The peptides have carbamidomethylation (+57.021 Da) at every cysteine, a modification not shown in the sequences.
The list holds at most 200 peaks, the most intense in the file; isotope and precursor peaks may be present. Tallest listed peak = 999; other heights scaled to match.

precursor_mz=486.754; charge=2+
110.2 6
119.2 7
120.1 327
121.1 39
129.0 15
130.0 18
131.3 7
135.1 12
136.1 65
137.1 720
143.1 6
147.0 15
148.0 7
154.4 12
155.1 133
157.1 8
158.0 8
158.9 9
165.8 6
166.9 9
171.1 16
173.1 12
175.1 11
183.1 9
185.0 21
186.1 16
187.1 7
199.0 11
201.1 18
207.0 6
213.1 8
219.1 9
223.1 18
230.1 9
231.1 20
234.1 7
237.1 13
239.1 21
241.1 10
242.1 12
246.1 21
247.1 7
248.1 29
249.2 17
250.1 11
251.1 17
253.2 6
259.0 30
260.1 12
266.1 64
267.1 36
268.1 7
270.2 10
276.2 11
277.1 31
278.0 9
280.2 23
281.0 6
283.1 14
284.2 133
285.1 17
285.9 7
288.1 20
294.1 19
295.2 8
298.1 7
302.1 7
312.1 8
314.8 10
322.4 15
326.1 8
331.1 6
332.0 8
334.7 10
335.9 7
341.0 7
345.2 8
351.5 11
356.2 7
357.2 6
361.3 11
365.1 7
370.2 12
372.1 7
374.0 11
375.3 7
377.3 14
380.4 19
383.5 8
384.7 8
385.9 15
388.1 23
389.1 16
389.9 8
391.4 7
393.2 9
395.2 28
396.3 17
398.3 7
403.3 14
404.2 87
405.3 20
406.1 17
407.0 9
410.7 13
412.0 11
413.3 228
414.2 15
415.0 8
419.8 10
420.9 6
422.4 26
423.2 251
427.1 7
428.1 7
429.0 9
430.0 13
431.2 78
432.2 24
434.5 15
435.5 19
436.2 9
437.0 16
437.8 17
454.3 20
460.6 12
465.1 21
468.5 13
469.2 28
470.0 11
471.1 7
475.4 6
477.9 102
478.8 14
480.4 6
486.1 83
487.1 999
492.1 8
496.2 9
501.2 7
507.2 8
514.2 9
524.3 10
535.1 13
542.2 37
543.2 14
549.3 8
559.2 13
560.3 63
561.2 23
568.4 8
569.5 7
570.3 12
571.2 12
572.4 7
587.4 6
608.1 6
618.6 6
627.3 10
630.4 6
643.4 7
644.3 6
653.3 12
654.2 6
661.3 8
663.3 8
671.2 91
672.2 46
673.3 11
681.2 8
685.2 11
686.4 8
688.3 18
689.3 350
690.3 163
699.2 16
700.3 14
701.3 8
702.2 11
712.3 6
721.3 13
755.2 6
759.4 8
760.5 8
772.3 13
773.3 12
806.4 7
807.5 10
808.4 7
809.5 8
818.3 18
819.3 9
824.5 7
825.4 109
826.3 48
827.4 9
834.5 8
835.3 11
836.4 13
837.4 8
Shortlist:
- FK(+8)EEFEK(+8) | very high, 99%
PTMs: a heavy SILAC label on K2 and a heavy SILAC label on K7; Calculated mass: 971.4935 Da; Share of listed intensity explained: 38%; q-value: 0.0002; Precursor neutral mass: 971.493 Da
Annotated peaks: 155.1 [y_1]; 431.2 [y_3]; 560.3 [y_4]; 689.3 [y_5]; 825.4 [y_6]; 818.3 [b_6]; 137.1 [y_1-H2O]; 404.2 [y_6-H2O++]; 395.2 [b_3-H2O]; 284.2 [y_2 or b_2]; 413.3 [b_3 or y_6++]; 671.2 [b_5-H2O or y_5-H2O]; 477.9 [precursor-H2O++]; 432.2 [y_3 iso1]; 561.2 [y_4 iso1]; 690.3 [y_5 iso1]; 819.3 [b_6 iso1]; 826.3 [y_6 iso1]

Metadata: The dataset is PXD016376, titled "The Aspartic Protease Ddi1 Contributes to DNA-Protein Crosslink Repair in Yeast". In terms of species, the sample is from Saccharomyces cerevisiae. Sample conditions: material: chromatin fraction. Peptides were generated by digestion with trypsin. Measured on Orbitrap Fusion (HCD). Fragments were measured at unit resolution, so match them within 0.5 m/z.